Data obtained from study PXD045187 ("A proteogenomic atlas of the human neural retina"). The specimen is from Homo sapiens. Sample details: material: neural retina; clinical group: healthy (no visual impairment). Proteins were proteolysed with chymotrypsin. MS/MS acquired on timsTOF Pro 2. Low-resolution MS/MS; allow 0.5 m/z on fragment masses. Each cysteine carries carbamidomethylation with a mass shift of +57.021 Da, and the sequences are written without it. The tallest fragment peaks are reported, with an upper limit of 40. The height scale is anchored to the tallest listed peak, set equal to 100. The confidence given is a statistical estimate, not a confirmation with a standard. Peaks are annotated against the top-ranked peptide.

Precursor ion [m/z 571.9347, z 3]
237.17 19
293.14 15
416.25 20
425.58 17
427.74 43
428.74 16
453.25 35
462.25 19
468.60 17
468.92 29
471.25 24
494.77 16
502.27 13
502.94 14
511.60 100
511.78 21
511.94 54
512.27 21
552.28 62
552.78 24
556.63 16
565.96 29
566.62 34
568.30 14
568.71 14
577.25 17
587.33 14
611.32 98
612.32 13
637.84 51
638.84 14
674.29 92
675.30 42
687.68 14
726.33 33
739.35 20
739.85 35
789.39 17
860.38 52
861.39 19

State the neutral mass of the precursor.
By the relation M = (m/z − 1.00728) × 3, M is 1712.782 Da.

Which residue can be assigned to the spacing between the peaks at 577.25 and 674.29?
A gap of 97.04 fits proline (P), residue mass 97.05.

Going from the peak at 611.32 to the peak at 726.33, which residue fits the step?
The difference is 115.01, which corresponds to aspartate (D), residue mass 115.03.

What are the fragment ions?
  577.25 y(4)
  674.29 y(5) +P
  860.38 y(7) +SV
  494.77 y(8)²⁺ +K
  552.28 y(9)²⁺ +D
  739.35 y(12)²⁺ +KMD
  237.17 b(2) +HV
  611.32 b(5) +KMD
  726.33 b(6) +D
  427.74 b(7)²⁺ +K
  471.25 b(8)²⁺ +S
  637.84 b(11)²⁺ +VPH
  468.92 b(12)³⁺ +E
  293.14 y(2)-H2O
  462.25 b(8)-H2O²⁺
  511.78 b(9)-H2O²⁺ or b(13)³⁺
  565.96 p-H2O³⁺
  612.32 b(5)+i
  861.39 y(7)+i

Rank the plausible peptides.
HVKMDDKSVPHEEY
Probability correct: 99%

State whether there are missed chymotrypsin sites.
No missed cleavages.

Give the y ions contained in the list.
y4, y5, y7, y8, y9 and y12.

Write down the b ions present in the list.
b2, b5, b6, b7, b8, b11 and b12.